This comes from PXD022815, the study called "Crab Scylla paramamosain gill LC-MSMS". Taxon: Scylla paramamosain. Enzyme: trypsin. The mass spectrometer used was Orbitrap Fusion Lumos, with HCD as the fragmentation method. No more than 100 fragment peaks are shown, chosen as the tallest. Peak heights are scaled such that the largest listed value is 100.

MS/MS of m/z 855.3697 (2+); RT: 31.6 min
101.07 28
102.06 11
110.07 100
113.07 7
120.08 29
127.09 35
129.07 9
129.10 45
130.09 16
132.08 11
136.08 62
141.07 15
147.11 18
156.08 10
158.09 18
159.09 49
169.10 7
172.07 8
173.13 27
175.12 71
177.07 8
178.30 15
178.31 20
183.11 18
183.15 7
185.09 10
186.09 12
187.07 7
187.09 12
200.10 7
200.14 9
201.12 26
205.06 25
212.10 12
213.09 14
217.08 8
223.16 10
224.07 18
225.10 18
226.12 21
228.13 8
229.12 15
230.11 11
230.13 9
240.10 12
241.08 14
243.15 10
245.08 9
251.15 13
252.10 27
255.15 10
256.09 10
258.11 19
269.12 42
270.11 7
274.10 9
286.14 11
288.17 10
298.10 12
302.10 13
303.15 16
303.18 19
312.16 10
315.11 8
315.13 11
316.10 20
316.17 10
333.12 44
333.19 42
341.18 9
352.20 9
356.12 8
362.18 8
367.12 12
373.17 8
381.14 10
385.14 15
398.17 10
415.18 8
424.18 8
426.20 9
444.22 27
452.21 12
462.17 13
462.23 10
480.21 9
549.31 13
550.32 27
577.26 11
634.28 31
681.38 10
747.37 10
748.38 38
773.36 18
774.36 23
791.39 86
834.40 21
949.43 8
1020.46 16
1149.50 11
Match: M(+15.99)GQEVEADSLGDEWK
P(correct): 99%
Modifications: oxidation on M1; Elemental formula: C71H108N18O29S; Monoisotopic mass: 1708.7250 Da; Cleavages seen: 13 of 14; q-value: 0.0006; Observed mass: 1708.725 Da; Residues the ladder does not order: M1-G2
Ion assignments: 101.07: imm(Q); 102.06: imm(E); 129.10: y_1-H2O; 130.09: y_1-NH3; 141.07: b_2-CH4SO; 147.11: y_1; 159.09: imm(W); 177.07: a_2; 205.06: b_2; 256.09: internal ADS-H2O; 269.12: b_3-CH4SO; 274.10: internal ADS; 286.14: internal LGD; 302.10: internal GDE; 315.11: b_3-H2O; 315.13: internal GQE; 316.10: b_3-NH3; 316.17: y_2-NH3; 333.12: b_3; 333.19: y_2; 373.17: internal DSLG; 398.17: b_4-CH4SO; 415.18: internal VEAD; 444.22: y_3-H2O; 462.17: b_4; 462.23: y_3; 577.26: y_4; 634.28: y_5; 747.37: y_6; 834.40: y_7; 949.43: y_8; 1020.46: y_9; 1149.50: y_10